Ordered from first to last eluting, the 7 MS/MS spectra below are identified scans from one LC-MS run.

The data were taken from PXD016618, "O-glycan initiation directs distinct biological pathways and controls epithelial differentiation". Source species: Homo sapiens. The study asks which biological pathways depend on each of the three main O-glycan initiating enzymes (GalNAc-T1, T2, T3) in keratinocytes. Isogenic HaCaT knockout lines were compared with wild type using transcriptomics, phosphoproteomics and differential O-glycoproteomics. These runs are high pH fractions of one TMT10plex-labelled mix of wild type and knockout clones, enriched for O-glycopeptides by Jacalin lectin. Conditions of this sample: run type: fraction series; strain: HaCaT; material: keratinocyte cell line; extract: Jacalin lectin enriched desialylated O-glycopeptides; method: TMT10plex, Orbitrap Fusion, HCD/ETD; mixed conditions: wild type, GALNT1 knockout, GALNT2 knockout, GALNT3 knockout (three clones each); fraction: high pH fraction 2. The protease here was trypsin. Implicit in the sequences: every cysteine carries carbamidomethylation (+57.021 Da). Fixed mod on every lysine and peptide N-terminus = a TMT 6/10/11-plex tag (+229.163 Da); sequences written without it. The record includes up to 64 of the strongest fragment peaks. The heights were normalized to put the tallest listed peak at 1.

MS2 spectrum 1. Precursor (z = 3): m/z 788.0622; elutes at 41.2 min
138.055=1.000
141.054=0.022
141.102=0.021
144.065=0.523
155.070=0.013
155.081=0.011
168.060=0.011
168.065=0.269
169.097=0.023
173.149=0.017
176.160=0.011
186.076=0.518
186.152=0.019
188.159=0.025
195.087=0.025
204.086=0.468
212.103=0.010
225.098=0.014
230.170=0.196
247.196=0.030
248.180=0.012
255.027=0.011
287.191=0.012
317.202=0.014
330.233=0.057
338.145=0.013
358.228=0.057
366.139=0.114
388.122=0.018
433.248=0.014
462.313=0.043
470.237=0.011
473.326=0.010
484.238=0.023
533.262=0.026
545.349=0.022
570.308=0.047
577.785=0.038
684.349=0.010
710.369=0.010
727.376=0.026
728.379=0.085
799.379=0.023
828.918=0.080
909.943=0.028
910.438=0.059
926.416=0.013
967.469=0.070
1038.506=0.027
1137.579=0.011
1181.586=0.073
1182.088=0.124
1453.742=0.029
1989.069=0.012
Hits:
- QPDGTPGGSGAAVAPAAGQGSHSR, 0.90
Error: +1.0 ppm
Bonds covered: 7 of 23
Peaks accounted for:
tag ion: 230.17
a1: 330.23
b1: 358.23
y10^2+: 484.24
b3: 570.31
b5-H2O: 710.37
b5: 728.38
y8: 799.38
y10: 967.47
y11: 1038.51
y12: 1137.58
prec^2+: 1181.59
prec^2+ isotope: 1182.09

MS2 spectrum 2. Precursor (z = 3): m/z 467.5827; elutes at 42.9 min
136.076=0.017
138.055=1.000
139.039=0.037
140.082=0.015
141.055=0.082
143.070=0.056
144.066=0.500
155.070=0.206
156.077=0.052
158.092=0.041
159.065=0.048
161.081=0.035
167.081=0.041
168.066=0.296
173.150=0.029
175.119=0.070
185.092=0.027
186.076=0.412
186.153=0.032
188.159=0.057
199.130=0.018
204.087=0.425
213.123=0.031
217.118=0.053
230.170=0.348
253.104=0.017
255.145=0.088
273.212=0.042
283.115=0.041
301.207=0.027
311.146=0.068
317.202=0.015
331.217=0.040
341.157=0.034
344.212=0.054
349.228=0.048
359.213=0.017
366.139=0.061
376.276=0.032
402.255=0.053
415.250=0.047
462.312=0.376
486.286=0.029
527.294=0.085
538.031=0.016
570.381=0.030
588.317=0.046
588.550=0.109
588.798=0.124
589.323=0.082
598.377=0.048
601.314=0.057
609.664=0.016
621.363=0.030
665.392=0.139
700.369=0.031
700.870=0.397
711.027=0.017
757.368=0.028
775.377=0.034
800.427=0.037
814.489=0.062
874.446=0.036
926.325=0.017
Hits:
- NAADSSVPSAPR, 0.90
Error: +0.3 ppm
Bonds covered: 7 of 11
Peaks accounted for:
y1-NH3: 158.09
y1: 175.12
tag ion: 230.17
y2-NH3: 255.15
b1: 344.21
b2: 415.25
b3: 486.29
y5: 527.29
b4: 601.31
prec^2+: 700.87
b6-H2O: 757.37
b6: 775.38
y8: 800.43
b7: 874.45

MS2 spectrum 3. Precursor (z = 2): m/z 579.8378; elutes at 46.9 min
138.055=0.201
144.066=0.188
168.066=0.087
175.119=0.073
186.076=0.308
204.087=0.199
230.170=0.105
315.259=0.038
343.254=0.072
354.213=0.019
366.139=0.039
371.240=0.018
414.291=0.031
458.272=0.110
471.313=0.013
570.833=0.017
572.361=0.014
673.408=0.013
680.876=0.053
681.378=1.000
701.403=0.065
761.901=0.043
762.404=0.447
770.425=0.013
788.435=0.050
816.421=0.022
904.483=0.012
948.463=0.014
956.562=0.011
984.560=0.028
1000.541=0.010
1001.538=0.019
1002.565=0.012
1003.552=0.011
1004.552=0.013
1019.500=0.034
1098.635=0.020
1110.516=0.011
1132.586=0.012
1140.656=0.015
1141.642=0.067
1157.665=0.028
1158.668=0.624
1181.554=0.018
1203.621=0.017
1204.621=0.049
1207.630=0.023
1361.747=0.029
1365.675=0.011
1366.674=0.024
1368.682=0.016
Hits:
- LAGTESPVR, 0.90
Error: +0.3 ppm
Bonds covered: 7 of 8
Peaks accounted for:
y1: 175.12
tag ion: 230.17
a1: 315.26
b1: 343.25
y3-NH3: 354.21
y3: 371.24
b2: 414.29
y4: 458.27
b3: 471.31
prec-H2O^2+: 570.83
b4: 572.36
a5: 673.41
b5: 701.40
b6-H2O: 770.43
b6: 788.44
y8: 816.42
a8: 956.56
b8: 984.56
prec: 1158.67

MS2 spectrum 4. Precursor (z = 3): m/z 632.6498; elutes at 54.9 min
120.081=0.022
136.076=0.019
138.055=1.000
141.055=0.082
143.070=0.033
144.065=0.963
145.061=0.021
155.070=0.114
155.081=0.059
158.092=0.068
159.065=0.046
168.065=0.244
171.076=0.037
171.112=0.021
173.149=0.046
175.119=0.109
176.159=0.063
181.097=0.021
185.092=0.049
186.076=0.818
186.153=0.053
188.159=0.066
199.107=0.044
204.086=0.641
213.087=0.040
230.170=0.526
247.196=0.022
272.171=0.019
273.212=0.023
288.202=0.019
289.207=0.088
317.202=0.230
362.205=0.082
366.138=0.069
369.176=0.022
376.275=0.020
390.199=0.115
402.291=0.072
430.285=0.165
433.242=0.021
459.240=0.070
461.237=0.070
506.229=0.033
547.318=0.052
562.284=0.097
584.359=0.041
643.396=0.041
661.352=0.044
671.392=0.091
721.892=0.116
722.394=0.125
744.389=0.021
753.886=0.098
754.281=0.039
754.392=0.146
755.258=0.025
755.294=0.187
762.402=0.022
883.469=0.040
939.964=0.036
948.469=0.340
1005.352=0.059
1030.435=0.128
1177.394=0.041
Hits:
- CATVTENATGDLATSR, 0.90
Error: +1.0 ppm
Bonds covered: 7 of 15
Peaks accounted for:
y1-NH3: 158.09
y1: 175.12
tag ion: 230.17
a1: 362.21
b1: 390.20
a2: 433.24
b2: 461.24
y5: 547.32
b3: 562.28
b4: 661.35
b5-H2O: 744.39
b5: 762.40
prec^2+: 948.47

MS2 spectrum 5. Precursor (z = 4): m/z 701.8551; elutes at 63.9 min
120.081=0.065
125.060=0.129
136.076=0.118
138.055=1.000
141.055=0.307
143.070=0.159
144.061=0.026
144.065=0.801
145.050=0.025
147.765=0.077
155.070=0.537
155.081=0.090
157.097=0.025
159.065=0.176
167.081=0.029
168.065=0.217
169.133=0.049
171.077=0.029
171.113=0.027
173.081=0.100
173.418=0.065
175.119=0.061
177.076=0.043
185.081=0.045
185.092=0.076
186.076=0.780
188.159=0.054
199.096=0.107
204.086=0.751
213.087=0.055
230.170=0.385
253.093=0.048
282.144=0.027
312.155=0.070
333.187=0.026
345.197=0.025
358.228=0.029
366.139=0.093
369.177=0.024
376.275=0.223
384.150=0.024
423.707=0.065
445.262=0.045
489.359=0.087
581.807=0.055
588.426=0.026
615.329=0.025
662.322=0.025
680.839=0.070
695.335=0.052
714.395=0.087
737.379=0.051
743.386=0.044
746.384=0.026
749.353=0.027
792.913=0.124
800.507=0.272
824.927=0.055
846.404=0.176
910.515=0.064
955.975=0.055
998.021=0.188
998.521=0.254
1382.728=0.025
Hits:
- AGSPTAPVHDESLVGPVDPSSGQQSR, 0.90
Error: -0.9 ppm
Bonds covered: 10 of 25
Peaks accounted for:
y1: 175.12
tag ion: 230.17
b2: 358.23
y8^2+: 423.71
b3: 445.26
b10^2+: 581.81
y6: 662.32
b12-H2O^2+: 680.84
b6: 714.40
b13-H2O^2+: 737.38
b13^2+: 746.38
y7: 749.35
y8: 846.40
b8: 910.52

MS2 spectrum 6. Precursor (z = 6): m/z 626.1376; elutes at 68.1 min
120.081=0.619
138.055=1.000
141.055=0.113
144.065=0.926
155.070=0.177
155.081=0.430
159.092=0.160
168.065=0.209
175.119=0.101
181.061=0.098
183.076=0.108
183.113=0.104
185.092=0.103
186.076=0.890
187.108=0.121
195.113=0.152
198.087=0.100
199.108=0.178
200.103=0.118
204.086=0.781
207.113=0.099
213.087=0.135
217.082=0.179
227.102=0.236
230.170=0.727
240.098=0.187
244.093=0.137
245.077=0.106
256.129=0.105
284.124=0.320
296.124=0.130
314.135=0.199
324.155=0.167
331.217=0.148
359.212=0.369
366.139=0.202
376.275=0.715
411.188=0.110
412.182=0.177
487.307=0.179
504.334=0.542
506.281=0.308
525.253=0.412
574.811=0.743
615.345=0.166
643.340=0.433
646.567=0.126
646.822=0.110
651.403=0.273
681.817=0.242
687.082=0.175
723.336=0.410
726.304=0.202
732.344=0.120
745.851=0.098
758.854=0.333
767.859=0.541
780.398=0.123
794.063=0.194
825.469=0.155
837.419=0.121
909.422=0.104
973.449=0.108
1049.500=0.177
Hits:
- EFHHGPDPTDTAPGEQAQDVASSPPESSFQK, 0.99
Error: +0.4 ppm
Bonds covered: 16 of 30
Peaks accounted for:
immonium F: 120.08
internal GP: 155.08
internal SP: 185.09
internal PP: 195.11
internal PT: 199.11
internal QA: 200.10
internal PD: 213.09
internal TD: 217.08
internal PE: 227.10
tag ion: 230.17
internal QD: 244.09
internal PGE: 284.12
internal DPT-H2O: 296.12
internal DPT: 314.14
internal PPE: 324.16
a1: 331.22
b1: 359.21
y1: 376.28
internal PDPT: 411.19
internal PGEQ: 412.18
y2-NH3: 487.31
y2: 504.33
b2: 506.28
b7^2+: 525.25
y8^2+: 574.81
a3: 615.35
b3: 643.34
y3: 651.40
b10^2+: 681.82
b11-H2O^2+: 723.34
b11^2+: 732.34
b12-H2O^2+: 758.85
b12^2+: 767.86
b4: 780.40
y5: 825.47
b5: 837.42
b15^2+: 909.42
b16^2+: 973.45
b7: 1049.50

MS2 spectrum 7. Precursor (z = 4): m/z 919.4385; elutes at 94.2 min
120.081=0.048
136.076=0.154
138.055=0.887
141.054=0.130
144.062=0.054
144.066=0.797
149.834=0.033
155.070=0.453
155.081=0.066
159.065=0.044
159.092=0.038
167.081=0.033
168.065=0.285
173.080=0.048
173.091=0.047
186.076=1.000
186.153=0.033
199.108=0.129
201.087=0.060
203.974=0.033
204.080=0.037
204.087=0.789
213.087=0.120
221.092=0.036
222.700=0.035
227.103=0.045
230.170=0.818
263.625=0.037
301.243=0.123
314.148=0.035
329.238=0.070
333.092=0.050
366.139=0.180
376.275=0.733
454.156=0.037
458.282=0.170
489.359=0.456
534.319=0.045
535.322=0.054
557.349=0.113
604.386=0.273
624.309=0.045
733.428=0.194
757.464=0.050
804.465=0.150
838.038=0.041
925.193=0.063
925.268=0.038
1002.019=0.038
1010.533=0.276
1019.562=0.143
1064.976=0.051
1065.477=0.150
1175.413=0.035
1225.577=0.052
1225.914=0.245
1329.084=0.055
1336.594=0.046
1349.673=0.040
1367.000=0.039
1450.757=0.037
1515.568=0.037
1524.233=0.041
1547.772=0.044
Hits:
- VEVTVFDPDSLDPDRCESCYGAEAEDIK, 0.90
Error: +2.2 ppm
Bonds covered: 11 of 27
Peaks accounted for:
immonium F: 120.08
immonium Y: 136.08
tag ion: 230.17
a1: 301.24
b1: 329.24
y1: 376.28
b2: 458.28
y2: 489.36
b3: 557.35
y3: 604.39
y4: 733.43
b5: 757.46
y5: 804.47
b7: 1019.56
y16^2+: 1064.98
prec^3+: 1225.58